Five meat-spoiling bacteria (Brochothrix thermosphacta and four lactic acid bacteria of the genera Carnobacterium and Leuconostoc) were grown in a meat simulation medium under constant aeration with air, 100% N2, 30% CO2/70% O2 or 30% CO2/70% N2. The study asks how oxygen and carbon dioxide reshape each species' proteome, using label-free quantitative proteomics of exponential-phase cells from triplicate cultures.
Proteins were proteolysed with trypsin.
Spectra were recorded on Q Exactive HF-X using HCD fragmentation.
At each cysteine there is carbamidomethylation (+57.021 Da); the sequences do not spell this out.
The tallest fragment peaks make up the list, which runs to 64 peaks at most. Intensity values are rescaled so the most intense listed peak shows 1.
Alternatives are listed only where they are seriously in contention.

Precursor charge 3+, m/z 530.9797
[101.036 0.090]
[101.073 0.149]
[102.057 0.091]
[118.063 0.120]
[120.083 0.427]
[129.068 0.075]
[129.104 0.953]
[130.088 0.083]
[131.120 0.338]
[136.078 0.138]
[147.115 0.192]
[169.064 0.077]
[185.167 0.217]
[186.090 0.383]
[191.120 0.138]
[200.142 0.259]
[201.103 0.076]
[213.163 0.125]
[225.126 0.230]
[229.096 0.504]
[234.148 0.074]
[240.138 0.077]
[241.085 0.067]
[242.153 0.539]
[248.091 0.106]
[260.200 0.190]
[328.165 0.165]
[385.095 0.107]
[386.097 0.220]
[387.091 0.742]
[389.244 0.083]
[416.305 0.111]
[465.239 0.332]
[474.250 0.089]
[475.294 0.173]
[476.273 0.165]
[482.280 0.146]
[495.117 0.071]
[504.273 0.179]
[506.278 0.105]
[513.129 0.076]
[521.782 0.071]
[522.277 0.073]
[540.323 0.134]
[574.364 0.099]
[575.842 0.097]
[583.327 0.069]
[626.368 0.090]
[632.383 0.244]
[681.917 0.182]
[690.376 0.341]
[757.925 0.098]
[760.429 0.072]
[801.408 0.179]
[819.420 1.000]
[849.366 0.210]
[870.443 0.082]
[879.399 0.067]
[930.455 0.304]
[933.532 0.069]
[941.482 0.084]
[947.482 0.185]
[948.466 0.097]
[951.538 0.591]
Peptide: [+43.0058]-GQVLAKPGTITPHTK (likely)
Precursor neutral mass: 1589.917 Da
Peak identities: b1 101.036, immonium Q 101.073, y1-H2O 129.104, y1-NH3 130.088, y1 147.115, a2 201.103, b2 229.096, b3 328.165, y9++ 476.273, y4 482.280, y10++ 540.323, y11++ 575.842, y5 583.327, y12++ 632.383, y13++ 681.917, y9-H2O 933.532, y9 951.538